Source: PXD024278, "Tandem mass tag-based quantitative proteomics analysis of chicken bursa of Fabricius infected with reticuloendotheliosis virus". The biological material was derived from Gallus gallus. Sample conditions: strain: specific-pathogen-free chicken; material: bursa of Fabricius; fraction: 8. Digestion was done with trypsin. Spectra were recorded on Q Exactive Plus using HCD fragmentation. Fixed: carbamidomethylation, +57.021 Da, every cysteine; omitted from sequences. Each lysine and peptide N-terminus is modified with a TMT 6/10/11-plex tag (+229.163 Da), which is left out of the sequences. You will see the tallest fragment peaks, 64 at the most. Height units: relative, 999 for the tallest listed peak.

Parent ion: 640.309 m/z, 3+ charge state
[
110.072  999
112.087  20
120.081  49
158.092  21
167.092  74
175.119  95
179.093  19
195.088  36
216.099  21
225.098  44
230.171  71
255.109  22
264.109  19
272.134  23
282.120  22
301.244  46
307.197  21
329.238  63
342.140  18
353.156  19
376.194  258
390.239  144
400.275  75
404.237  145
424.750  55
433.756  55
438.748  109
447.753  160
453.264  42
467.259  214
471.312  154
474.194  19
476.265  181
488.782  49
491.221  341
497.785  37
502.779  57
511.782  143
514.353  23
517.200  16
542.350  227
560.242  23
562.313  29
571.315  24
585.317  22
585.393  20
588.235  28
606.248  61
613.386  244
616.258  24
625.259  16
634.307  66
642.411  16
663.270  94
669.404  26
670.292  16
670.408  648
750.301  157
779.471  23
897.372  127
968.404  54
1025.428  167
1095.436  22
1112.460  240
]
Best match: VAAAAGHSGAFSGN(deam)DSNR, 99%
Molecular formula: C76[13C]4H124N25[15N]O29 | Calculated mass: 1917.9132 Da | Share of listed intensity explained: 90% | Measured neutral mass: 1917.905 Da
Peaks accounted for: 110.072 [immonium H], 112.087 [immonium R-NH3], 120.081 [immonium F], 158.092 [y1-NH3], 167.092 [GH-CO internal], 175.119 [y1], 195.088 [GH internal], 216.099 [SGA internal], 225.098 [HS internal], 230.171 [tag ion], 264.109 [GHS-H2O internal], 272.134 [y2-NH3], 282.120 [GHS internal], 301.244 [a1], 329.238 [b1], 353.156 [AGHS internal], 376.194 [y3], 400.275 [b2], 404.237 [b7++], 438.748 [b8-H2O++], 447.753 [b8++], 467.259 [b9-H2O++], 471.312 [b3], 474.194 [y4-NH3], 476.265 [b9++], 491.221 [y4], 502.779 [b10-H2O++], 511.782 [b10++], 514.353 [a4], 542.350 [b4], 585.317 [b11++], 585.393 [a5], 588.235 [y5-H2O], 606.248 [y5], 613.386 [b5], 616.258 [y12-H2O++], 625.259 [y12++], 634.307 [precursor-H2O+++], 642.411 [a6], 663.270 [y6], 670.408 [b6], 750.301 [y7], 897.372 [y8], 968.404 [y9], 1025.428 [y10], 1095.436 [y11-NH3], 1112.460 [y11]